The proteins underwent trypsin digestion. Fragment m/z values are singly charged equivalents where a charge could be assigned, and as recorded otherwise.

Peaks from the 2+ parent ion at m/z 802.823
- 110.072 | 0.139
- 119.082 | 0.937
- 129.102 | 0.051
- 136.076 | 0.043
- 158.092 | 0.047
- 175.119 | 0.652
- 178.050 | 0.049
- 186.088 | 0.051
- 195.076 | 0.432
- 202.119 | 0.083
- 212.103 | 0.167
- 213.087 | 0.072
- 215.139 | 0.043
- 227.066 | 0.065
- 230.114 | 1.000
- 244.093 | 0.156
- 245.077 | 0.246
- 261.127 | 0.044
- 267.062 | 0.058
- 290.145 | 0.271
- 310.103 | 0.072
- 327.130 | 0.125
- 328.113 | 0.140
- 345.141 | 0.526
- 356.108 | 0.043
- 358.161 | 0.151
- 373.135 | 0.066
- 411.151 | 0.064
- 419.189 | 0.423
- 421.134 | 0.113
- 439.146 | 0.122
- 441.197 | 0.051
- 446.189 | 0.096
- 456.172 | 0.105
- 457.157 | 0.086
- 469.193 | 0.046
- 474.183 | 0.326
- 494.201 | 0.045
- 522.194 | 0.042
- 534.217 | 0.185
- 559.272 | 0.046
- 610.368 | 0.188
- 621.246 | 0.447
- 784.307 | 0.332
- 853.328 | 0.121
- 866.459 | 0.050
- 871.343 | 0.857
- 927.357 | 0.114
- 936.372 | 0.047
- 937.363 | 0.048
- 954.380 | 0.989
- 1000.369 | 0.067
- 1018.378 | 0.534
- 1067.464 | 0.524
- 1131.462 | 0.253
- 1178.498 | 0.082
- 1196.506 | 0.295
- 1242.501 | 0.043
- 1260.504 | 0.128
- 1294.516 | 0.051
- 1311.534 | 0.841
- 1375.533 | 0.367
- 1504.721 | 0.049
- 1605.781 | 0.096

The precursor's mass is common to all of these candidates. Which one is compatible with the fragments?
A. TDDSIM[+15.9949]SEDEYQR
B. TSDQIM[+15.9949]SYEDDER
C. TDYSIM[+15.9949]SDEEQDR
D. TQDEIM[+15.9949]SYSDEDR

Answer: D
Matched b and y ions per candidate: 1 for A, 3 for B, 2 for C and 14 for D.

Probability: 0.99
Interpreted peaks:
* 136.076 = imm Y
* 158.092 = y_1-NH3
* 175.119 = y_1
* 202.119 = a_2
* 212.103 = b_2-H2O
* 213.087 = b_2-NH3
* 227.066 = int. DE-H2O
* 230.114 = b_2
* 244.093 = int. QD
* 245.077 = int. DE
* 261.127 = int. IM[+15.9949]
* 290.145 = y_2
* 327.130 = b_3-H2O
* 328.113 = b_3-NH3
* 345.141 = b_3
* 358.161 = int. DEI
* 373.135 = int. QDE
* 419.189 = y_3
* 446.189 = a_4
* 456.172 = b_4-H2O
* 457.157 = b_4-NH3
* 474.183 = b_4
* 534.217 = y_4
* 621.246 = y_5
* 784.307 = y_6
* 853.328 = y_7-H2O
* 871.343 = y_7
* 954.380 = y_8-CH4SO
* 1000.369 = y_8-H2O
* 1018.378 = y_8
* 1067.464 = y_9-CH4SO
* 1131.462 = y_9
* 1196.506 = y_10-CH4SO
* 1242.501 = y_10-H2O
* 1260.504 = y_10
* 1311.534 = y_11-CH4SO
* 1375.533 = y_11